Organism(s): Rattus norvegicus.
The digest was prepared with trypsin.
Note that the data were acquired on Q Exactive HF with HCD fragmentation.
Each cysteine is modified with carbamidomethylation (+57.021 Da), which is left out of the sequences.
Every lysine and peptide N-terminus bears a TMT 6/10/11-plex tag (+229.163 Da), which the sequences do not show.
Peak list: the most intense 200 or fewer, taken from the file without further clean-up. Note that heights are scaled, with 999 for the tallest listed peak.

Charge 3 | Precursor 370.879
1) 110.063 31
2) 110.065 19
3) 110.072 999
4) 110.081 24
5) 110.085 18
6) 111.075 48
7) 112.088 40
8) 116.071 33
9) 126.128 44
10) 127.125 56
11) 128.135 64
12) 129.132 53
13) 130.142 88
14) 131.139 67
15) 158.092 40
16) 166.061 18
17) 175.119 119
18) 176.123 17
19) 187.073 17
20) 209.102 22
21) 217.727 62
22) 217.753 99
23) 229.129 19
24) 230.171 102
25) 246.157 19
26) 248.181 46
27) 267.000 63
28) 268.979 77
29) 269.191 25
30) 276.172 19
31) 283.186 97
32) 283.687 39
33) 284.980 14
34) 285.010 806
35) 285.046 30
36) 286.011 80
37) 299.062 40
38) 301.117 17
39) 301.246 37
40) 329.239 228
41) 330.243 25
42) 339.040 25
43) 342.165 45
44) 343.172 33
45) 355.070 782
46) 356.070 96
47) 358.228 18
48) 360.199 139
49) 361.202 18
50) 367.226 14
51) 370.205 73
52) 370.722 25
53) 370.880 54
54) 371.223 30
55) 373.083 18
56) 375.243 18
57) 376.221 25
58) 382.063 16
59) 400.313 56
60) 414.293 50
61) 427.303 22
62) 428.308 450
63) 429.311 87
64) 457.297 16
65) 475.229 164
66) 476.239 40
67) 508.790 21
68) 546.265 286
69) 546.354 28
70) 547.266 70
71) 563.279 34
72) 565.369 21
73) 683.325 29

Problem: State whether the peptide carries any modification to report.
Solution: Modifications to report: none.

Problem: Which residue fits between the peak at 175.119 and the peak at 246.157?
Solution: The distance between the peaks is 71.038, which fits the residue mass of alanine (A), 71.037.

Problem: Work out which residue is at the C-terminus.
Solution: R = arginine.

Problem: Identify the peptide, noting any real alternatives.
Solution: VVHADNAR 99%

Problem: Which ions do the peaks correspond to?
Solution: 110.072: imm. H, 111.075: imm. H+i, 112.088: imm. R-NH3, 126.128: reporter ion, 127.125: reporter ion, 128.135: reporter ion, 129.132: reporter ion, 130.142: reporter ion, 131.139: reporter ion, 158.092: y1-NH3, 175.119: y1, 176.123: y1+i, 187.073: internal AD, 209.102: internal HA, 229.129: y2-NH3, 230.171: cleaved tag, 246.157: y2, 283.186: b3^2, 283.687: b3^2+i, 301.117: internal ADN, 301.246: a1, 329.239: b1, 330.243: b1+i, 342.165: y6^2, 360.199: y3, 361.202: y3+i, 370.880: precursor^3, 376.221: b5^2, 400.313: a2, 428.308: b2, 429.311: b2+i, 475.229: y4, 546.265: y5, 547.266: y5+i, 565.369: b3, 683.325: y6

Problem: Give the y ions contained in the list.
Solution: y1, y2, y3, y4, y5 and y6.

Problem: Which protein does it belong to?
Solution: Pre-mRNA-splicing factor ATP-dependent RNA helicase DHX16 (Dhx16, A0A9K3Y7B8), residues 864 to 871.